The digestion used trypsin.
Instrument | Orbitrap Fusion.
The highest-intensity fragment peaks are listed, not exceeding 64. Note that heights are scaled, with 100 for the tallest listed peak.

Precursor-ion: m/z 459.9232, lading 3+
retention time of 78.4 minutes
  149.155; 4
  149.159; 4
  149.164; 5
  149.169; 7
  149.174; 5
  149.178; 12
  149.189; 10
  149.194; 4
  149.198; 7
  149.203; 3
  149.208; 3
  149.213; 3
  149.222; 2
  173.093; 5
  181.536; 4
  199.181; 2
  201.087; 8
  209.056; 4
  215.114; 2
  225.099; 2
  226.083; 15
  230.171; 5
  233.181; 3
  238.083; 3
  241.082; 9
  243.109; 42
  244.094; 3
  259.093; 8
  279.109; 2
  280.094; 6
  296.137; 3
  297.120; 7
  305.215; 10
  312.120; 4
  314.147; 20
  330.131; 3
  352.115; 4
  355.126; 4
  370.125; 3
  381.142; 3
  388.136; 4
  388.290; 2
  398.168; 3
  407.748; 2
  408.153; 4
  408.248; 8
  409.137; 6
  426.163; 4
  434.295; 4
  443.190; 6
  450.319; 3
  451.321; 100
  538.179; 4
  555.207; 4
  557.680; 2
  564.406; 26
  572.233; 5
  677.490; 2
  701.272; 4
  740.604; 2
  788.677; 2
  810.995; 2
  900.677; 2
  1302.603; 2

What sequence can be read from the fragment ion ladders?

The uncharged mass of the precursor at m/z 459.9232 (3+) is 1376.748 Da.

Reading from the C-terminal end, the y series starts at water plus a proton (19.018):
y1 451.321: +432.303 = K(+304.21)
y2 564.406: +113.085 = L/I
y3 677.490: +113.084 = L/I
Whole peptide (MH+) minus the last y ion: 700.27 = a gap that this step does not resolve

From a start of one proton (1.007), the b ions read from the N-terminal end:
b2 243.109: +242.102 = maybe N + Q; order not shown
b3 314.147: +71.038 = A
b4 443.190: +129.043 = E
b5 572.233: +129.043 = E
b6 701.272: +129.039 = E
What is left from the last b ion to MH+ less water: 658.47 = a gap that this step does not resolve

Sequence with mass gaps: (242.102 Da)AEEELLK[TMTpro]. Leu and Ile weigh the same, so both are written L.

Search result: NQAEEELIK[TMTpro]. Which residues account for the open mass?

242.102: NQ, 242.102 by calculation
The whole peptide comes to 1376.747 Da, against 1376.748 measured.

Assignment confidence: confident, 99%
Matched peaks: 451.321 (y1), 564.406 (y2), 677.490 (y3), 243.109 (b2), 314.147 (b3), 443.190 (b4), 572.233 (b5), 701.272 (b6), 434.295 (y1-NH3), 225.099 (b2-H2O), 226.083 (b2-NH3), 296.137 (b3-H2O), 297.120 (b3-NH3), 426.163 (b4-NH3), 555.207 (b5-NH3), 215.114 (a2), 173.093 (int. AE-CO), 201.087 (int. AE), 241.082 (int. EE-H2O), 259.093 (int. EE), 312.120 (int. AEE-H2O), 330.131 (int. AEE), 370.125 (int. EEE-H2O), 388.136 (int. EEE), 305.215 (intact tag)